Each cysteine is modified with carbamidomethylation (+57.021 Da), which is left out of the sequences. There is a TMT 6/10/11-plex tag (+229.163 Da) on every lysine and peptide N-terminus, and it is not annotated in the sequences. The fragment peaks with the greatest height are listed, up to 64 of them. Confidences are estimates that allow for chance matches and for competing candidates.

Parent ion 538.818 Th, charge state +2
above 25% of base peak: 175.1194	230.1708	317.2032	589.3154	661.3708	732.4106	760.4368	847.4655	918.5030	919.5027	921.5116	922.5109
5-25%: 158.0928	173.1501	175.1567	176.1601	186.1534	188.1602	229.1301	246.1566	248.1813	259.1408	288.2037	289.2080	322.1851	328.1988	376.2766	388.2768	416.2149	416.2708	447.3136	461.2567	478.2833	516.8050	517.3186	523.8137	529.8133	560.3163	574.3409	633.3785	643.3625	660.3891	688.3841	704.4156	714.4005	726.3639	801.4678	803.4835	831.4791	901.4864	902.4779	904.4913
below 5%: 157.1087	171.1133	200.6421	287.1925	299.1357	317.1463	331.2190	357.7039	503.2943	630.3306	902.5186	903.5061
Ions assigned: 175.1194 y1 +R; 760.4368 y7; 317.2032 b1 +S; 461.2567 b3 +SG; 589.3154 b4 +Q; 688.3841 b5 +V; 801.4678 b6 +L; 902.5186 b7 +T; 157.1087 y1-H2O; 158.0928 y1-NH3; 259.1408 y2-NH3; 328.1988 y6-H2O++; 289.2080 a1; 660.3891 a5; 529.8133 parent-H2O++; 230.1708 cleaved tag
Assignment: SSGQVLTR - 0.95
Elemental formula: C42[13C]4H82N13[15N]O15; Calculated monoisotopic mass: 1075.6189 Da; Explained intensity: 34%; Bonds covered: 6 of 7; From protein: SURP and G-patch domain-containing protein 2 (Sugp2, Q8CH09); Organism: Mus musculus; Observed mass: 1075.621 Da

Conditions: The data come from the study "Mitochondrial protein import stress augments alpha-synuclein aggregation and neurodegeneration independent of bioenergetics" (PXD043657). The sample derives from Mus musculus. Sample details: material: spinal cord, Triton X-100 insoluble fraction; extract: 0.5% Triton X-100 insoluble fraction. Digestion of the proteins employed trypsin. MS/MS acquired on Orbitrap Fusion Lumos.